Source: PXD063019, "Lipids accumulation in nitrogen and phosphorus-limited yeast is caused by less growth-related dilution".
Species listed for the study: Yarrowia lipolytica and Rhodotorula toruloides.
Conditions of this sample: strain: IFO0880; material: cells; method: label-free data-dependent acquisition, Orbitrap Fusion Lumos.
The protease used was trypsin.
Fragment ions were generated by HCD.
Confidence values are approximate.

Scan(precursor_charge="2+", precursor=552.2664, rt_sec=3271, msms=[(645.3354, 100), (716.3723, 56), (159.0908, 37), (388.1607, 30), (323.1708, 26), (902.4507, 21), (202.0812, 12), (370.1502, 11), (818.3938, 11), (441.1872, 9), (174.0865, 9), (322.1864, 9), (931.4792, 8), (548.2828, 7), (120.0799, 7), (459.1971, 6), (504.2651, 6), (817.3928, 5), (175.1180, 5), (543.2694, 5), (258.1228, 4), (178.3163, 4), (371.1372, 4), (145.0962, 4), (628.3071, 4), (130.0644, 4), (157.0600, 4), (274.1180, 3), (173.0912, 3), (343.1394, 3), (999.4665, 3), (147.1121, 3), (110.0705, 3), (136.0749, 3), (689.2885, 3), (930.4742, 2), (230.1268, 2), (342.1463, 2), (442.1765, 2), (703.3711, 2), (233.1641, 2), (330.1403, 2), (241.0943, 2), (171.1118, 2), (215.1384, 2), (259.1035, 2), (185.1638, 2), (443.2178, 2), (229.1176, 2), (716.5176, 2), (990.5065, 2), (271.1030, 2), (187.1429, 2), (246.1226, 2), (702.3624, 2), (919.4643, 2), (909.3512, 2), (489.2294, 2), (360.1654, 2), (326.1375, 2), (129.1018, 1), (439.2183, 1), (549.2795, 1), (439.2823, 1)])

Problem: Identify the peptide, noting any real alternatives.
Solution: NSWAPPEFR
Match confidence: secure

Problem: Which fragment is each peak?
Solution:
- 645.3354: y5
- 716.3723: y6
- 159.0908: imm(W)
- 388.1607: b3
- 323.1708: y5^2+
- 902.4507: y7
- 202.0812: b2
- 370.1502: b3-H2O
- 441.1872: b4-H2O
- 174.0865: a2
- 322.1864: y2
- 548.2828: y4
- 120.0799: imm(F)
- 459.1971: b4
- 175.1180: y1
- 258.1228: int WA
- 371.1372: b3-NH3
- 628.3071: y5-NH3
- 274.1180: int SW
- 230.1268: int WA-CO
- 442.1765: b4-NH3
- 443.2178: y7-NH3^2+
- 246.1226: int SW-CO
- 360.1654: a3